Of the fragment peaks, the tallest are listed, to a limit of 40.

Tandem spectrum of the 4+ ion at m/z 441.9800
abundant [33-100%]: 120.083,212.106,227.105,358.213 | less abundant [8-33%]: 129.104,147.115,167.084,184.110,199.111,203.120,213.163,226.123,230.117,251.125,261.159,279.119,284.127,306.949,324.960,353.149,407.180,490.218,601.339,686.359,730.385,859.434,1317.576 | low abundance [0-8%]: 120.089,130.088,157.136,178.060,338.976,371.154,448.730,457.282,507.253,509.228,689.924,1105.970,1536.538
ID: FMQTFVLAPEGSVPNK
ID confidence: high, 90%
Close rivals: -
Modifications: none; Elemental formula: C81H125N19O23S; Mass error: -0.4 ppm; Share of listed intensity explained: 73%; Backbone bonds with an ion: 8 of 15; Measured neutral mass: 1763.891 Da
Marked peaks: imm. F 120.083, y1-H2O 129.104, y1-NH3 130.088, y1 147.115, int PN-CO 184.110, int PE-CO 199.111, int PN 212.106, int VL 213.163, int PE 227.105, int QT 230.117, a2 251.125, y2 261.159, b2 279.119, int PEG 284.127, y3 358.213, b3 407.180, y4 457.282, b4-H2O 490.218, y6 601.339, y7 730.385

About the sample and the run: The sample was taken from Homo sapiens. Proteins were digested with trypsin. Precursor fragmentation: HCD.